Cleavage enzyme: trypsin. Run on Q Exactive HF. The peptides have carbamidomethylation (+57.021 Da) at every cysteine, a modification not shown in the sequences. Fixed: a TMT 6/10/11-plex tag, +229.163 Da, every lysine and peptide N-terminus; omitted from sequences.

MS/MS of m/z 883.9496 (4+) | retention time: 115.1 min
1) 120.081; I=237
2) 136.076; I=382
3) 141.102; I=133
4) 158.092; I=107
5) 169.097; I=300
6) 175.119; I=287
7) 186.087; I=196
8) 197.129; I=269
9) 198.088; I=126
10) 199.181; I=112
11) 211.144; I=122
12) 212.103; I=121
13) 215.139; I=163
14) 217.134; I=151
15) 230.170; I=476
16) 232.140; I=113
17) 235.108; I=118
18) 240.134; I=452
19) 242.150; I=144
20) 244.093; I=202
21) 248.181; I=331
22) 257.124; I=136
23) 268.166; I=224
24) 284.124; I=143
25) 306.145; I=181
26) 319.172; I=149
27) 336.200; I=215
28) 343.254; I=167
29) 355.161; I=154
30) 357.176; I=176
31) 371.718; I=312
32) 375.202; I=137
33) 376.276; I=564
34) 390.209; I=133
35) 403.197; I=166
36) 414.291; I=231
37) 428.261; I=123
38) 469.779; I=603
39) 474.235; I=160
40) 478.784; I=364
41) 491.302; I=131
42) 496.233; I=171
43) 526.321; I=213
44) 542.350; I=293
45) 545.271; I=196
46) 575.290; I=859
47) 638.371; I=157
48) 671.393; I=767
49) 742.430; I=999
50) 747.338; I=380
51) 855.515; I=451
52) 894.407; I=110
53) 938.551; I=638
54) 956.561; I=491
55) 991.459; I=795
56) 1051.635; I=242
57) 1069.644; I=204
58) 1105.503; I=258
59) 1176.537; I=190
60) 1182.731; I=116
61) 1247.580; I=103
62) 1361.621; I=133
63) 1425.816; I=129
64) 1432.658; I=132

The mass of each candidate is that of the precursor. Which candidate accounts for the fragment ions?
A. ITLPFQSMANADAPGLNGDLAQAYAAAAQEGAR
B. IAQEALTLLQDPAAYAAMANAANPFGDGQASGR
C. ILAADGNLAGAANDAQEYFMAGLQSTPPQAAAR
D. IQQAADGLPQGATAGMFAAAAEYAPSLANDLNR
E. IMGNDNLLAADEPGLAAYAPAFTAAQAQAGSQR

B fits best.

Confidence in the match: 99%
Peak assignments:
742.43 → b5
575.29 → y6
991.46 → y10
671.39 → b4
938.55 → b7-H2O
956.56 → b7
230.17 → intact tag
240.13 → int(PAA)
855.52 → b6
136.08 → immonium Y
747.34 → y8
169.10 → int(PA)
542.35 → b3
175.12 → y1
197.13 → int(LT-H2O)
1105.50 → y11
1051.64 → b8-H2O
120.08 → immonium F
414.29 → b2
1069.64 → b8
244.09 → int(QD)
186.09 → int(AN)
545.27 → int(PAAYAA)
1176.54 → y12
306.15 → int(AAY)
357.18 → int(LQD)
496.23 → y10²⁺
343.25 → b1
403.20 → int(PAAY)
215.14 → int(LT)
474.24 → int(PAAYA)
355.16 → int(DPAA)
319.17 → y3
242.15 → int(LQ)
284.12 → int(DPA)
257.12 → int(ANA)
141.10 → int(PA-CO)
390.21 → y4
1361.62 → y14
1432.66 → y15
1425.82 → b11
212.10 → int(NP)
235.11 → int(AY)
1182.73 → b9
232.14 → y2
894.41 → y9
158.09 → y1-NH3
1247.58 → y13